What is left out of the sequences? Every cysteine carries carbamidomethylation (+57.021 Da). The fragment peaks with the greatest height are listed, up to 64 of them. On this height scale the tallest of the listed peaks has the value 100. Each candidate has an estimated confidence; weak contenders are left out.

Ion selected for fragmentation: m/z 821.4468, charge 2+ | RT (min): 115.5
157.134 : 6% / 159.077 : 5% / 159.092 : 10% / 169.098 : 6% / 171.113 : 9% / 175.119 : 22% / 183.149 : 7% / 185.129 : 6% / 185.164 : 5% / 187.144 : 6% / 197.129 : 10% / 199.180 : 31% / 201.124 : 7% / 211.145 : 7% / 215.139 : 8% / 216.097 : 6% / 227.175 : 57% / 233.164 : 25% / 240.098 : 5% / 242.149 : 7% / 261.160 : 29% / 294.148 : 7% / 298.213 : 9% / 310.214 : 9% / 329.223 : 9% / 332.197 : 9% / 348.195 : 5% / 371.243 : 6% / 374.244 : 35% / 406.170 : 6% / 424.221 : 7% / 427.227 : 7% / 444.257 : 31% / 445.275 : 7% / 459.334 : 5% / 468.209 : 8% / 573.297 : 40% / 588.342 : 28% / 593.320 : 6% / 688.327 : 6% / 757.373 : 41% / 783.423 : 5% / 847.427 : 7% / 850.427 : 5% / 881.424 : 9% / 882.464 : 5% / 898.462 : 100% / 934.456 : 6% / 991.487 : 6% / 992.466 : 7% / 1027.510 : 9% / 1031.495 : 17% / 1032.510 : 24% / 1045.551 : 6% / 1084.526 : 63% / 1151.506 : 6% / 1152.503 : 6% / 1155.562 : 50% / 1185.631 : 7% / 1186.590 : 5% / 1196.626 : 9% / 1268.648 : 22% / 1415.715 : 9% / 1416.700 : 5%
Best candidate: LLFLAGEPLDEPTAR
P(correct): 0.99
Mods: none | Calculated mass: 1640.8774 Da | Mass error: +1.0 ppm | Matched intensity: 61% | Bonds covered: 10 of 14 | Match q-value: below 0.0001 | Species: Cupriavidus metallidurans | Precursor neutral mass: 1640.879 Da | Order not fixed by the main ion series: P8-L9, P12-A14
Fragment assignments:
157.134 : 6% int(LA-CO) / 159.077 : 5% ? / 159.092 : 10% ? / 169.098 : 6% ? / 171.113 : 9% ? / 175.119 : 22% y1 / 183.149 : 7% int(PL-CO) / 185.129 : 6% int(LA) / 185.164 : 5% ? / 187.144 : 6% ? / 197.129 : 10% ? / 199.180 : 31% a2 / 201.124 : 7% ? / 211.145 : 7% int(PL) / 215.139 : 8% ? / 216.097 : 6% ? / 227.175 : 57% b2 / 233.164 : 25% int(LF-CO) / 240.098 : 5% ? / 242.149 : 7% int(LAG) / 261.160 : 29% int(LF) / 294.148 : 7% ? / 298.213 : 9% ? / 310.214 : 9% ? / 329.223 : 9% ? / 332.197 : 9% int(FLA) / 348.195 : 5% ? / 371.243 : 6% ? / 374.244 : 35% b3 / 406.170 : 6% ? / 424.221 : 7% ? / 427.227 : 7% y4-NH3 / 444.257 : 31% y4 / 445.275 : 7% ? / 459.334 : 5% ? / 468.209 : 8% ? / 573.297 : 40% y5 / 588.342 : 28% ? / 593.320 : 6% ? / 688.327 : 6% y6 / 757.373 : 41% ? / 783.423 : 5% ? / 847.427 : 7% ? / 850.427 : 5% ? / 881.424 : 9% ? / 882.464 : 5% ? / 898.462 : 100% y8 / 934.456 : 6% ? / 991.487 : 6% ? / 992.466 : 7% ? / 1027.510 : 9% y9 / 1031.495 : 17% ? / 1032.510 : 24% ? / 1045.551 : 6% ? / 1084.526 : 63% y10 / 1151.506 : 6% ? / 1152.503 : 6% ? / 1155.562 : 50% y11 / 1185.631 : 7% ? / 1186.590 : 5% ? / 1196.626 : 9% ? / 1268.648 : 22% y12 / 1415.715 : 9% y13 / 1416.700 : 5% ?

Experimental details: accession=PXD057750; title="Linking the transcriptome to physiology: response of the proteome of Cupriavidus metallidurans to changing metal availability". Sample from Cupriavidus metallidurans CH34. Conditions of this sample: medium: Tris-buffered mineral salt medium with sodium gluconate. Digested with trypsin. MS2 spectra: HCD, acquired on Orbitrap Exploris 480.